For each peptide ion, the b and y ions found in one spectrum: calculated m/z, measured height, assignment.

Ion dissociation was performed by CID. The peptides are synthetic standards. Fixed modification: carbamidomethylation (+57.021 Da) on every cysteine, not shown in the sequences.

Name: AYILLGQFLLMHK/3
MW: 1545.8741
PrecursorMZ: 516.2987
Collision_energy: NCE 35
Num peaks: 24
147.113 1 y1
208.110 1 y3++
235.108 10 b2
264.652 1 y4++
284.172 1 y2
321.194 1 y5++
348.192 5 b3
394.728 1 y6++
415.212 1 y3
461.276 3 b4
487.268 14 y8++
528.296 1 y4
543.810 12 y9++
574.360 4 b5
600.352 36 y10++
631.381 1 b6
641.380 1 y5
656.894 100 y11++
738.426 3 y12++
788.449 1 y6
906.508 1 b8
916.507 1 y7
973.529 1 y8
1019.592 1 b9

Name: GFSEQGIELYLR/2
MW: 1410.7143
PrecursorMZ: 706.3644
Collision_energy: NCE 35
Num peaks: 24
205.097 1 b2
288.203 13 y2
292.129 3 b3
421.172 13 b4
432.253 3 y7++
451.266 34 y3
496.282 6 y8++
549.230 24 b5
560.803 25 y9++
564.350 35 y4
604.320 36 y10++
606.252 19 b6
677.854 33 y11++
693.393 100 y5
719.336 13 b7
806.477 18 y6
848.378 17 b8
863.499 82 y7
961.463 26 b9
991.557 62 y8
1120.600 8 y9
1124.526 19 b10
1207.632 11 y10
1237.610 16 b11

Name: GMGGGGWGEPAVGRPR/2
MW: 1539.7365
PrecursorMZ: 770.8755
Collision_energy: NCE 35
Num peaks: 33
246.091 1 b3
272.172 8 y2
303.112 1 b4
360.134 1 b5
417.155 2 b6
428.273 2 y3
441.251 2 y8++
485.294 7 y4
562.802 4 y10++
584.363 7 y5
591.312 3 y11++
603.234 6 b7
619.823 4 y12++
635.293 2 b14++
648.334 12 y13++
655.400 4 y6
660.256 4 b8
676.845 8 y14++
752.453 100 y7
789.298 7 b9
881.495 1 y8
886.351 1 b10
938.517 7 y9
957.388 2 b11
1056.457 8 b12
1113.478 2 b13
1124.596 1 y10
1181.617 1 y11
1238.639 1 y12
1269.579 12 b14
1295.660 1 y13
1352.682 1 y14
1366.632 2 b15

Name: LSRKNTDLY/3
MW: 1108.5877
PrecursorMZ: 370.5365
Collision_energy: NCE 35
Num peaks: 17
179.116 1 b3++
182.081 24 y1
201.123 1 b2
243.163 1 b4++
295.165 1 y2
300.185 1 b5++
350.709 1 b6++
357.224 1 b3
377.193 1 y6++
408.222 4 b7++
410.192 1 y3
464.764 100 b8++
485.319 3 b4
498.759 5 y8++
599.362 1 b5
700.410 1 b6
815.437 1 b7

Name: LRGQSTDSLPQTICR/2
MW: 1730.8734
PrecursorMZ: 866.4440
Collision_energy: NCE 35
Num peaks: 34
270.192 3 b2
327.214 4 b3
335.150 2 y2
423.209 1 b8++
444.242 2 y7++
448.234 2 y3
455.272 2 b4
528.278 1 b10++
542.305 1 b5
545.271 2 y9++
549.281 6 y4
592.307 3 b11++
639.311 1 y11++
642.831 3 b12++
643.352 2 b6
677.340 2 y5
699.373 3 b13++
758.379 86 b7
774.393 37 y6
779.388 1 b14++
809.902 3 y14++
845.411 10 b8
887.477 6 y7
958.495 22 b9
974.509 100 y8
1055.548 1 b10
1089.536 7 y9
1183.607 4 b11
1190.583 5 y10
1277.615 3 y11
1284.654 3 b12
1397.738 4 b13
1462.695 12 y13
1557.769 4 b14

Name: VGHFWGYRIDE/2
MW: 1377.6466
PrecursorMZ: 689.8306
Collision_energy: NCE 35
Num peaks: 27
263.087 2 y2
294.156 16 b3
314.156 1 b5++
348.172 1 y5++
376.171 1 y3
424.198 1 b7++
441.224 17 b4
469.722 1 y7++
502.248 11 b8++
532.273 9 y4
543.256 1 y8++
558.791 10 b9++
611.786 100 y9++
616.304 54 b10++
627.304 19 b5
640.296 15 y10++
684.325 2 b6
695.336 5 y5
752.357 39 y6
847.389 8 b7
938.437 70 y7
1003.490 5 b8
1085.505 42 y8
1116.574 2 b9
1222.564 1 y9
1231.601 1 b10
1279.585 1 y10

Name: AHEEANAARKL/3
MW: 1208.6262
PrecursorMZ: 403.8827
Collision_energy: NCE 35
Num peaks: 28
132.102 2 y1
209.103 42 b2
234.098 1 b4++
244.171 2 y4++
260.197 3 y2
269.616 2 b5++
279.690 10 y5++
336.711 6 y6++
338.146 6 b3
362.156 3 b7++
372.230 14 y7++
416.298 4 y3
436.751 9 y8++
467.188 10 b4
475.726 3 b9++
487.335 21 y4
501.272 100 y9++
538.226 10 b5
539.773 8 b10++
558.372 12 y5
569.802 8 y10++
652.269 7 b6
672.415 2 y6
723.306 2 b7
743.452 1 y7
794.343 1 b8
872.495 1 y8
950.444 1 b9

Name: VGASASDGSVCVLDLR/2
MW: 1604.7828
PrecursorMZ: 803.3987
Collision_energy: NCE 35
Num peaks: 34
228.134 1 b3
288.203 34 y2
315.166 2 b4
386.203 6 b5
403.230 20 y3
473.235 2 b6
481.260 1 y8++
516.314 30 y4
567.285 1 y10++
588.262 21 b7
610.801 3 y11++
615.382 17 y5
645.284 4 b8
646.319 3 y12++
689.835 14 y13++
725.354 9 y14++
732.316 9 b9
753.865 7 y15++
775.413 100 y6
831.384 15 b10
874.482 32 y7
961.514 22 y8
991.415 7 b11
1018.535 66 y9
1090.483 15 b12
1133.562 40 y10
1203.567 15 b13
1220.594 65 y11
1291.631 19 y12
1318.594 33 b14
1378.663 6 y13
1431.678 7 b15
1449.700 1 y14
1506.722 1 y15

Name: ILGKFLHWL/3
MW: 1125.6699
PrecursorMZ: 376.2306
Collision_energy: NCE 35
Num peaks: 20
132.102 1 y1
206.650 1 b4++
227.175 8 b2
228.124 1 y3++
280.184 1 b5++
284.197 1 b3
318.181 3 y2
358.200 6 y5++
405.255 1 b7++
412.292 1 b4
422.247 1 y6++
450.758 100 y7++
455.240 1 y3
498.295 3 b8++
507.300 52 y8++
559.360 1 b5
568.324 1 y4
715.393 2 y5
809.503 1 b7
900.509 1 y7

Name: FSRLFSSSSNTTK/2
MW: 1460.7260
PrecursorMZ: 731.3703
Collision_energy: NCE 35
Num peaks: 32
235.108 9 b2
248.160 23 y2
319.161 1 y6++
349.208 22 y3
391.209 46 b3
413.216 4 b7++
463.251 15 y4
479.727 4 y9++
500.248 5 b9++
504.293 23 b4
536.269 5 y10++
550.283 36 y5
557.270 17 b10++
607.794 35 b11++
614.320 25 y11++
637.315 36 y6
651.361 94 b5
657.836 26 y12++
658.318 20 b12++
724.347 38 y7
738.393 32 b6
811.379 75 y8
825.425 42 b7
912.457 58 b8
958.448 59 y9
999.489 64 b9
1071.532 47 y10
1113.532 95 b10
1214.580 93 b11
1227.633 3 y11
1314.665 15 y12
1315.628 100 b12